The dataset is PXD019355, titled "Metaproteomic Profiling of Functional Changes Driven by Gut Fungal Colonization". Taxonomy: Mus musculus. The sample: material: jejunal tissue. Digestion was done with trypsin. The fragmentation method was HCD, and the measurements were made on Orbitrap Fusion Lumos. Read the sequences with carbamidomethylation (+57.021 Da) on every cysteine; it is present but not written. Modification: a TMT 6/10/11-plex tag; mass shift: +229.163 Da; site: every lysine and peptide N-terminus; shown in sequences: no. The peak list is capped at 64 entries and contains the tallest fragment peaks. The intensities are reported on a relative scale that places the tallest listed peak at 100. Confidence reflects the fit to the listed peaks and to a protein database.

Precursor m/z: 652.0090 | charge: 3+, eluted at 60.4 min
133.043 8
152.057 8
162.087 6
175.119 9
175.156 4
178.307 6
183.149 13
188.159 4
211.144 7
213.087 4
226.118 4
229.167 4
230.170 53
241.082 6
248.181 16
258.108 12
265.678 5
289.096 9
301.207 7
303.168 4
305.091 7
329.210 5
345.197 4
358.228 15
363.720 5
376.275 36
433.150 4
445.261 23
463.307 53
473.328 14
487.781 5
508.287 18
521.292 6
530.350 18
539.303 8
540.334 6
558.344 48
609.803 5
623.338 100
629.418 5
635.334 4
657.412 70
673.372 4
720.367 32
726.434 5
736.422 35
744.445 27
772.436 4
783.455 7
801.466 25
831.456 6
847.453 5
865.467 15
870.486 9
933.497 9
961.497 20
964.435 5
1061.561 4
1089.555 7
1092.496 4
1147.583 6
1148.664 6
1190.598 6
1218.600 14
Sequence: QSIVSGCQEICSK (confident)
Chemical formula: C75[13C]8H142N20[15N]2O27S2
Theoretical neutral mass: 1953.0065 Da
Share of listed intensity explained: 72%
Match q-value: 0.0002
From protein: 3-ketoacyl-CoA thiolase, mitochondrial (Acaa2, Q8BWT1)
Residues: 97-109
Observed mass: 1953.005 Da
Termini: one end was not made by the enzyme
Residues the ladder does not order: none
Ion assignments:
ion	m/z
imm(C(cam))	133.043
whole tag	230.170
int. QE	258.108
int. CQ	289.096
y3-H2O^2	303.168
int. SGC	305.091
b1	358.228
y1	376.275
int. SGCQ	433.150
b2	445.261
y2	463.307
a3	530.350
b3-H2O	540.334
b3	558.344
y3	623.338
a4	629.418
b4	657.412
b5-H2O	726.434
y4	736.422
b5	744.445
b6-H2O	783.455
b6	801.466
y5-H2O	847.453
y5	865.467
a7	933.497
b7	961.497
a8	1061.561
b8	1089.555
a9	1190.598
b9	1218.600